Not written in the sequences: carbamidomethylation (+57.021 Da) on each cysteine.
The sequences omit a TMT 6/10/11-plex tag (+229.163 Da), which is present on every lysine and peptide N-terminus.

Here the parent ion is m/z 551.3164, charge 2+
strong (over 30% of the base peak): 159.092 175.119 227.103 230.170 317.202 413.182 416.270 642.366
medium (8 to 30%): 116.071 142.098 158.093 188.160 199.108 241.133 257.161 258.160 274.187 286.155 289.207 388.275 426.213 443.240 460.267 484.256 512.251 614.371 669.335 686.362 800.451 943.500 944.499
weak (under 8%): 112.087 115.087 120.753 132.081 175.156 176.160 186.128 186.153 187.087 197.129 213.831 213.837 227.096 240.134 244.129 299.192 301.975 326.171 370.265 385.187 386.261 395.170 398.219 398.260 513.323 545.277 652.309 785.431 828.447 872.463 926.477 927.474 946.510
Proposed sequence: SVPQ[Deamidated]WVR
Assignment confidence: high
Not ruled out: nothing close
Intensity explained: 80%; Cleavages seen: 6 of 6; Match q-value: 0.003; Protein match: Large ribosomal subunit protein eL39 (RpL39, O16130); Residues: 22-28; Organism: Drosophila melanogaster; Measured neutral mass: 1100.618 Da; Order not shown by the fragments: none
Fragment matches: 112.087 imm R-17, 158.093 y(1)-17, 159.092 imm W, 175.119 y(1), 197.129 int VP, 199.108 int PQ[Deamidated]-28, 227.103 int PQ[Deamidated], 230.170 cleaved tag, 257.161 y(2)-17, 258.160 int WV-28, 274.187 y(2), 286.155 int WV, 289.207 a(1), 317.202 b(1), 326.171 int VPQ[Deamidated], 388.275 a(2), 398.260 b(2)-18, 413.182 int PQ[Deamidated]W, 416.270 b(2), 443.240 y(3)-17, 460.267 y(3), 512.251 int VPQ[Deamidated]W, 513.323 b(3), 614.371 a(4), 642.366 b(4), 669.335 y(5)-17, 686.362 y(5), 785.431 y(6), 800.451 a(5), 828.447 b(5)

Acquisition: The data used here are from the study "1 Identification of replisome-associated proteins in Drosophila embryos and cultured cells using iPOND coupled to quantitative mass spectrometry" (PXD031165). In terms of species, the sample is from Drosophila melanogaster. Experimental condition: material: whole embryos; time: 3-5 h after egg laying (post-MZT); extract: iPOND streptavidin pull-down of EdU-labelled nascent chromatin; multiplexed conditions: EdU pulse and thymidine chase replicates. The protease used was trypsin. Acquired with HCD fragmentation.